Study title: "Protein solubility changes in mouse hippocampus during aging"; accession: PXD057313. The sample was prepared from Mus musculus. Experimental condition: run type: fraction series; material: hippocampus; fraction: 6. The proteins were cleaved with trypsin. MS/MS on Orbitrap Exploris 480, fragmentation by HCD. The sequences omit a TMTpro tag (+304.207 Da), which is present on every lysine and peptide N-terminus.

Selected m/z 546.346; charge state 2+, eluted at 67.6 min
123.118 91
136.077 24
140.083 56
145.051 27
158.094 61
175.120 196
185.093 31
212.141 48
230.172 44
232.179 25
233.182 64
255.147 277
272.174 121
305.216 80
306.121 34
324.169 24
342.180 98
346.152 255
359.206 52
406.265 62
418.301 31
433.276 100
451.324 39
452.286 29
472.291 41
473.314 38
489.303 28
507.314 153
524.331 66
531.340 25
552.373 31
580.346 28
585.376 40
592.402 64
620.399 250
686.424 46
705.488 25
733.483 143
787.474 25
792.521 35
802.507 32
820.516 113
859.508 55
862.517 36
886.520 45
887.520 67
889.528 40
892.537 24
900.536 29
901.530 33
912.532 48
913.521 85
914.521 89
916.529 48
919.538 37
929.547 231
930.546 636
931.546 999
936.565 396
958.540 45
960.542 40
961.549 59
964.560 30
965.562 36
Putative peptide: TTLLSPR, very strong, 99%
Chemical formula: C42[13C]7H87N11[15N]2O14; Cleavages seen: 6 of 6; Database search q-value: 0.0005; Observed mass: 1090.677 Da; Stretches of unproven order: none
Peak labels: y2-NH3 (255.15); b3 (620.40); y1 (175.12); b2 (507.31); b4 (733.48); y2 (272.17); b5 (820.52); y3-NH3 (342.18); whole tag (305.22); a3 (592.40); b1 (406.27); y1-NH3 (158.09); y3 (359.21); y6 (686.42); y4 (472.29); y5 (585.38); a5 (792.52); b5-H2O (802.51); b2-H2O (489.30); a4 (705.49)